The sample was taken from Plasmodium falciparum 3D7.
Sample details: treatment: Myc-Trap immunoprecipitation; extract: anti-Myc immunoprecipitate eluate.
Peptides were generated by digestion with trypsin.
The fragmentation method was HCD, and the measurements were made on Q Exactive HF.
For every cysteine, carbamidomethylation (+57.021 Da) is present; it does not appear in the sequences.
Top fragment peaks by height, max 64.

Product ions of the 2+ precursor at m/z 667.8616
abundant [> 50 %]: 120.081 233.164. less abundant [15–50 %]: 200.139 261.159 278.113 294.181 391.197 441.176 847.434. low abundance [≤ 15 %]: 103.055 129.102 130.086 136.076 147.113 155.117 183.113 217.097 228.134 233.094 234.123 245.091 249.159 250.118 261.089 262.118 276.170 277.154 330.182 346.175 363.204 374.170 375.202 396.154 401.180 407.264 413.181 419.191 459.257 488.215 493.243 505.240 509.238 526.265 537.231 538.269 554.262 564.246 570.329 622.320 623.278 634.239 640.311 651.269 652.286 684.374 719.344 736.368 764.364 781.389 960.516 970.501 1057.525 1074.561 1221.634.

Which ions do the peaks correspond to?
147.11 y1 +K; 294.18 y2 +F; 407.26 y3 +L; 570.33 y4 +Y; 684.37 y5 +N; 847.43 y6 +Y; 960.52 y7 +I; 1074.56 y8 +N; 1221.63 y9 +F; 261.16 b2 +LF; 375.20 b3 +N; 129.10 y1-H2O; 130.09 y1-NH3; 276.17 y2-H2O; 277.15 y2-NH3; 1057.53 y8-NH3; 233.16 a2; 200.14 internal NI-CO; 228.13 internal NI; 234.12 internal FN-CO; 250.12 internal YN-CO; 262.12 internal FN; 278.11 internal YN; 391.20 internal NIY; 441.18 internal YNY; 505.24 internal NIYN; 538.27 internal FNIY; 554.26 internal IYNY; 120.08 imm. F; 136.08 imm. Y

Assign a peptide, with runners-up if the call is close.
LFNIYNYLFK
Certainty: 99%

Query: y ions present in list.
y1, y2, y3, y4, y5, y6, y7, y8 and y9.

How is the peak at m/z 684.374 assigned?
Peak at m/z 684.374, assigned y5: the last 5 residues (NYLFK), charge 1+.